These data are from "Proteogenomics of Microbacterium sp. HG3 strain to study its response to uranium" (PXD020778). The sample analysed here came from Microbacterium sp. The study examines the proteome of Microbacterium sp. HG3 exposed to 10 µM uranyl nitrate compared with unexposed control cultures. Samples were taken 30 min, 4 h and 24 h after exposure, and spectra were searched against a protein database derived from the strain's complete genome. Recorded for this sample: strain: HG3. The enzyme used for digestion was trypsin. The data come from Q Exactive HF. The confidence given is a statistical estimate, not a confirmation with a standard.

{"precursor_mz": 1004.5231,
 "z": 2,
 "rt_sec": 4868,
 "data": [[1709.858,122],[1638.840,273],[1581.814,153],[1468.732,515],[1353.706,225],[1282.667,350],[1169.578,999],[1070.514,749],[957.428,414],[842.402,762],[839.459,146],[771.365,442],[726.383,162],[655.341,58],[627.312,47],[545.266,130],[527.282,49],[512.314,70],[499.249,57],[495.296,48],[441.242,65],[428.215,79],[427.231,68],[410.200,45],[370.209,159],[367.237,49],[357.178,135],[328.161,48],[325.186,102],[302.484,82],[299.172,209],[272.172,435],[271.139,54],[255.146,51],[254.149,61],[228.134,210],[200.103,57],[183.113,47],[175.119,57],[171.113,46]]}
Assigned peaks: 175.12 (y1 +R); 272.17 (y2 +P); 545.27 (y5 +GSE); 771.37 (y7 +PE); 842.40 (y8 +A); 957.43 (y9 +D); 1070.51 (y10 +I); 1169.58 (y11 +V); 1282.67 (y12 +I); 1353.71 (y13 +A); 1468.73 (y14 +D); 1581.81 (y15 +L); 1638.84 (y16 +G); 1709.86 (y17 +A); 228.13 (b3 +GAV); 299.17 (b4 +A); 370.21 (b5 +A); 427.23 (b6 +G); 655.34 (b8 +LD); 726.38 (b9 +A); 839.46 (b10 +I); 255.15 (y2-NH3); 171.11 (internal AV); 200.10 (internal AAG); 357.18 (internal AGLD)
Sequence: GAVAAGLDAIVIDAPEGSEPR
Confidence: 99%
PTMs: none
Chemical formula: C86H142N24O31
Calculated mass: 2007.0273 Da
Mass error: +2.2 ppm
Matched intensity: 88%
Backbone bonds with an ion: 15 of 20
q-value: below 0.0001
Precursor neutral mass: 2007.032 Da